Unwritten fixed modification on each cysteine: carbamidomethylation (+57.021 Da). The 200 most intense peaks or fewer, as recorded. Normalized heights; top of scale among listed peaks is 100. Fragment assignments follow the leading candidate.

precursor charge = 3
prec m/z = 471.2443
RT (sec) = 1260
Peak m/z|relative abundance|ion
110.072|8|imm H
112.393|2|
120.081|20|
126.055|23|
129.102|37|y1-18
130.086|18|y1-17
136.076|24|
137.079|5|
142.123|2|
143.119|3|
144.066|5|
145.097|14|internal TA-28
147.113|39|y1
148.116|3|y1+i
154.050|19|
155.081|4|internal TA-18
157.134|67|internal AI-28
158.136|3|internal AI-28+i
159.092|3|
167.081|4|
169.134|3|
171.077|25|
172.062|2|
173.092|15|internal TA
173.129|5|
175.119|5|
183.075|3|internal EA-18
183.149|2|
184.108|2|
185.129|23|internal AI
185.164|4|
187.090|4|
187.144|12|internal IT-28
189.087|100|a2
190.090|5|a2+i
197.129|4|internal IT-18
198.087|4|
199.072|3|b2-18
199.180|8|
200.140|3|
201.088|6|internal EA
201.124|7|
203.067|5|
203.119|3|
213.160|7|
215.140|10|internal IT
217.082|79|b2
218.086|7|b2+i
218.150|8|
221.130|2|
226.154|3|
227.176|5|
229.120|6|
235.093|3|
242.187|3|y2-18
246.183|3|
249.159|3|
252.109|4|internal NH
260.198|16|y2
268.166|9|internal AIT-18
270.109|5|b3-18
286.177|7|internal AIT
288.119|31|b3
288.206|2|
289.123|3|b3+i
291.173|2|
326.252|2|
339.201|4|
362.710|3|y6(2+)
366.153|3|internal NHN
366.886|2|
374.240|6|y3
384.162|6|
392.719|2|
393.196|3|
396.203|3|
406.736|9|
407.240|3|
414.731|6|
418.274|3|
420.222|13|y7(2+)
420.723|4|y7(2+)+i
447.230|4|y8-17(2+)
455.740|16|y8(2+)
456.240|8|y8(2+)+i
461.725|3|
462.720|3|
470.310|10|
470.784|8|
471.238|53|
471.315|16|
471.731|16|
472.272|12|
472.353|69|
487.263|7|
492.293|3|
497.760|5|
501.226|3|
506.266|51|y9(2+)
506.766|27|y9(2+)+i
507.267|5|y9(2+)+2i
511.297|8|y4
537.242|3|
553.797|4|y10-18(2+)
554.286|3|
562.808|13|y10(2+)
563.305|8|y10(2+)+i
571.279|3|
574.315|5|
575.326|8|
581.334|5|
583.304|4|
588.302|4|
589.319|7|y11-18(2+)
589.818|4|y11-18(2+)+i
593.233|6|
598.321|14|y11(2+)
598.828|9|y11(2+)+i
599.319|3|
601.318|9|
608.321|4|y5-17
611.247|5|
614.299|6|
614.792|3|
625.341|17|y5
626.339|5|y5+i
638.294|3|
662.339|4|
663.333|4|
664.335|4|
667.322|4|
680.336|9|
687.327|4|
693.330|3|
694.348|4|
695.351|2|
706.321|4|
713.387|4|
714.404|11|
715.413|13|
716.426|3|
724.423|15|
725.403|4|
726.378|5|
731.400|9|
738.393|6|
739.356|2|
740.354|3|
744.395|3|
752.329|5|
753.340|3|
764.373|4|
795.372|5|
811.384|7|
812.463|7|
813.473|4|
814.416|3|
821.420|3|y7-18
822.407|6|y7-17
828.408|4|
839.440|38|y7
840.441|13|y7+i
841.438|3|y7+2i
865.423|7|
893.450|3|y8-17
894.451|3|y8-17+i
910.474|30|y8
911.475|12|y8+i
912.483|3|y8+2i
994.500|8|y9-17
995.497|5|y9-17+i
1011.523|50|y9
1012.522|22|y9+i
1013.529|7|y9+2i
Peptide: SEAITADVNHNLK
Confidence: 99%
Runners-up: none
Formula: C59H98N18O22
Monoisotopic mass: 1410.7103 Da
Mass error: +0.5 ppm
Share of listed intensity explained: 57%
Bonds covered: 11 of 12
Order not fixed by the main ion series: S1-E2

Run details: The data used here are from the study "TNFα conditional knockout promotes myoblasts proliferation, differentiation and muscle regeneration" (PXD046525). Origin (species): Mus musculus. Sample conditions: material: primary myoblasts; genotype: floxed control (Tnf flox); time: 2 days differentiation; extract: cytoplasmic protein fraction. Protein cleavage by trypsin. The fragmentation method was HCD, and the measurements were made on Orbitrap Exploris 480.